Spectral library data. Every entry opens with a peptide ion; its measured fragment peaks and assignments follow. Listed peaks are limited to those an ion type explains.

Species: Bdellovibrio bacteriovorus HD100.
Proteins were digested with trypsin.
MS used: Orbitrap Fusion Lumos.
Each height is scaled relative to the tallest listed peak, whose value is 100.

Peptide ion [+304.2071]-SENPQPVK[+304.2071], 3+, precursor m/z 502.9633
212.103 3 NP internal
226.118 22 PQ internal
305.214 5 cleaved tag
324.224 8 y3++
392.246 12 b1
428.267 5 y5-NH3++
451.319 50 y1
493.293 6 a2
521.289 30 b2
550.388 14 y2
607.337 14 a3
618.305 11 b3-NH3
635.331 100 b3
647.440 73 y3
732.387 2 b4
758.471 5 y4-NH3
832.451 3 a5
860.444 3 b5
How sure: confident, 99%